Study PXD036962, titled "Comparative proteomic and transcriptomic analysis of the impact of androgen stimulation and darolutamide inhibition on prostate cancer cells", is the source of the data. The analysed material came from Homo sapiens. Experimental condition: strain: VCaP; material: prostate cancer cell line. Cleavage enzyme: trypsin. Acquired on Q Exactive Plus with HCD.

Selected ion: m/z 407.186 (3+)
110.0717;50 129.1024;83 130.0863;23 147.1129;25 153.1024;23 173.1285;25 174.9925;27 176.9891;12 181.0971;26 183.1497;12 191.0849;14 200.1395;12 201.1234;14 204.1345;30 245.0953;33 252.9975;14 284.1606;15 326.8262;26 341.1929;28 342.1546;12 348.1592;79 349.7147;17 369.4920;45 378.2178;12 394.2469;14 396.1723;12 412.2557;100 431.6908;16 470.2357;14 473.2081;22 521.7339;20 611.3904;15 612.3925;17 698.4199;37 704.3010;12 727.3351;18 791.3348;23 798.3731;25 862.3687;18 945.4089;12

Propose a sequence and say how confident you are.
- LPM[+15.9949]ASSM[+15.9949]EHGK (confidence 0.99)

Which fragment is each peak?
{"110.0717": "H immonium", "129.1024": "y1-H2O", "130.0863": "y1-NH3", "147.1129": "y1", "183.1497": "a2", "204.1345": "y2", "341.1929": "y3", "369.4920": "y10^3+", "396.1723": "y7^2+", "431.6908": "y8^2+", "470.2357": "y4", "704.3010": "y6", "727.3351": "y7-CH4SO", "791.3348": "y7", "798.3731": "y8-CH4SO", "862.3687": "y8", "945.4089": "y9-CH4SO"}